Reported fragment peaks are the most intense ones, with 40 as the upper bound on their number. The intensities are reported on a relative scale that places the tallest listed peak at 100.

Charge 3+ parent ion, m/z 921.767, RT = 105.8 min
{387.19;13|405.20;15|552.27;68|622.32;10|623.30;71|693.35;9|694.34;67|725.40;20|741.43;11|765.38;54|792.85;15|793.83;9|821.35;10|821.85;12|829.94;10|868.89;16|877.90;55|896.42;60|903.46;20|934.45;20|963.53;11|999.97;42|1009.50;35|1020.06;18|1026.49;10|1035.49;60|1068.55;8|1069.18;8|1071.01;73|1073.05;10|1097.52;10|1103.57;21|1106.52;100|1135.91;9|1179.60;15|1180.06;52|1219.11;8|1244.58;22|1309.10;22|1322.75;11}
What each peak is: b4 387.19, y3 405.20, y4 552.27, y5 623.30, y6 694.34, y7 765.38, b14 2+ 792.85, b16 2+ 877.90, y8 896.42, b17 2+ 934.45, b18 2+ 999.97, y9 1009.50, b19 2+ 1035.49, b20 2+ 1071.01, b21-H2O 2+ 1097.52, b21 2+ 1106.52, y11 1179.60, b22 2+ 1180.06, b23 2+ 1244.58, b24 2+ 1309.10
Possible peptides:
* SEIGYTGQ[Deamidated]RPMEYAGLIMAAAFQ[Deamidated]EK | more likely than not
Precursor neutral mass: 2762.279 Da

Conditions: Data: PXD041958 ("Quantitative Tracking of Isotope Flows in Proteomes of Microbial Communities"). Digestion of the proteins employed trypsin. The fragmentation method was CID, and the measurements were made on LTQ Orbitrap Velos.